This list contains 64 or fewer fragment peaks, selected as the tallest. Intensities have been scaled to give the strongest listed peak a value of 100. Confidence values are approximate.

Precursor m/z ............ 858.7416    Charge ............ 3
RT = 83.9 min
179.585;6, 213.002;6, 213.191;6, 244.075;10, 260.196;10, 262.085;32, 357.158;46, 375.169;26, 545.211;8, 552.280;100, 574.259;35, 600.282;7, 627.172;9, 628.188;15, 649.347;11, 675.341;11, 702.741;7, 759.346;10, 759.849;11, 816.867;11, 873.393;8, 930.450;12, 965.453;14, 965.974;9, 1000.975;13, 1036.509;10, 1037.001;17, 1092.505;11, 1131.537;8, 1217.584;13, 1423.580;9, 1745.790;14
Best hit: C(pam)SLQAAAILDANDSHQTDTSSQVK - about even
Marked peaks:
179.585;6 [?], 213.002;6 [?], 213.191;6 [?], 244.075;10 [b2-H2O], 260.196;10 [?], 262.085;32 [b2], 357.158;46 [b3-H2O], 375.169;26 [b3], 545.211;8 [?], 552.280;100 [?], 574.259;35 [b5], 600.282;7 [y11-H2O++], 627.172;9 [?], 628.188;15 [?], 649.347;11 [y6], 675.341;11 [?], 702.741;7 [?], 759.346;10 [y14++], 759.849;11 [y14++ isotope], 816.867;11 [y15++], 873.393;8 [y16++], 930.450;12 [?], 965.453;14 [y18++], 965.974;9 [?], 1000.975;13 [y19++], 1036.509;10 [y20++], 1037.001;17 [?], 1092.505;11 [?], 1131.537;8 [?], 1217.584;13 [y11], 1423.580;9 [?], 1745.790;14 [y16]

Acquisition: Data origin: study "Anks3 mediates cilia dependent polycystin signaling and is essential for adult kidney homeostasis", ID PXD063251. Taxon: Mus musculus. Sample conditions: strain: Pkd1 flox/flox; Pax8rtTA; TetOCre; material: primary kidney cell culture; extract: anti-Anks3 immunoprecipitate, 75 kDa gel band. enzyme=trypsin. These spectra were measured on Q Exactive Plus.